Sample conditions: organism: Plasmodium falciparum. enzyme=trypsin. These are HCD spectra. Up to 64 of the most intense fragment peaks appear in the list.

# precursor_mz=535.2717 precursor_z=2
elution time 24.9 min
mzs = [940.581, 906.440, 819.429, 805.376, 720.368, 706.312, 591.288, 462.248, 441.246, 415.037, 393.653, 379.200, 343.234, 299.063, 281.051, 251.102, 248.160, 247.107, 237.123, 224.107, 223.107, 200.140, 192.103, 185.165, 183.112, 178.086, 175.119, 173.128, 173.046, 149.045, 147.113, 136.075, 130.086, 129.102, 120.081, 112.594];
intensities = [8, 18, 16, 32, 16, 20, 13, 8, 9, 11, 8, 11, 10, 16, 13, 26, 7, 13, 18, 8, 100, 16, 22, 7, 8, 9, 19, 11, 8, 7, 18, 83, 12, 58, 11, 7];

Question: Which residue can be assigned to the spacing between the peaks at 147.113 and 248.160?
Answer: Taking the difference yields 101.047, in agreement with threonine (T), residue mass 101.048.

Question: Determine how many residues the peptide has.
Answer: Number of residues: 9.

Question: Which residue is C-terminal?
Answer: Lysine (K)

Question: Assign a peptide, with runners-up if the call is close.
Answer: SYVNNIMTK
Confidence: very high

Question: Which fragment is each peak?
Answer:
  129.102 y1-H2O
  130.086 y1-NH3
  136.075 Imm-Y
  147.113 y1
  223.107 a2
  248.160 y2
  251.102 b2
  379.200 y3
  441.246 int(VNNI)
  720.368 y6
  819.429 y7

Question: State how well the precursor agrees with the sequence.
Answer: Referenced to the computed m/z of 535.2710, the error is +1.4 ppm.

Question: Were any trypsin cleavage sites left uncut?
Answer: No site was missed.

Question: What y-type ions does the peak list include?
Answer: y1, y2, y3, y6 and y7.

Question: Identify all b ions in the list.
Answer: b2.